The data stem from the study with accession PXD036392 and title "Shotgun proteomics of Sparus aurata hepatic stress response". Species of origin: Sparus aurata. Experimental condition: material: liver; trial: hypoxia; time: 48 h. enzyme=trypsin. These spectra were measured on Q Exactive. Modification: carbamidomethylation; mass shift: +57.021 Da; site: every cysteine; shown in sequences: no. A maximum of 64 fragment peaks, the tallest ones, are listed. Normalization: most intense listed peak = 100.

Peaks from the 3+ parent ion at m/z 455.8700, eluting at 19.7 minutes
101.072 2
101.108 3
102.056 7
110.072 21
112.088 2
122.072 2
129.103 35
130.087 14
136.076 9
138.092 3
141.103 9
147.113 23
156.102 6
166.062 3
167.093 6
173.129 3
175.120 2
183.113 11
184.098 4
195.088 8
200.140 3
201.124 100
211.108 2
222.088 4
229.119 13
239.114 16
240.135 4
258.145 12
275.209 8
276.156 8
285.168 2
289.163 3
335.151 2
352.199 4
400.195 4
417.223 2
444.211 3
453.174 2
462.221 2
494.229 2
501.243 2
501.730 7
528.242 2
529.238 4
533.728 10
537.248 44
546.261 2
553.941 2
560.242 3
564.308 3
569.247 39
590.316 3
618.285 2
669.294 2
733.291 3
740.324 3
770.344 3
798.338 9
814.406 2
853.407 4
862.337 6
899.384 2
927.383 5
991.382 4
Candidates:
#1 DLAGRDEM(ox)GEEK, good, 90%
Formula: C53H88N16O24S
Bond coverage: 5 of 11
Precursor neutral mass: 1364.588 Da
Ion assignments: 147.113 is y1 | 276.156 is y2 | 462.221 is y4 | 533.728 is y9^2 | 569.247 is y10^2 | 229.119 is b2 | 129.103 is y1-H2O | 130.087 is y1-NH3 | 258.145 is y2-H2O | 444.211 is y4-H2O | 501.730 is y9-CH4SO^2 | 537.248 is y10-CH4SO^2 | 560.242 is y10-H2O^2 | 211.108 is b2-H2O | 740.324 is b7-NH3 | 201.124 is a2 | 285.168 is internal-AGR | 400.195 is internal-AGRD | 101.108 is immonium K | 102.056 is immonium E | 112.088 is immonium R-NH3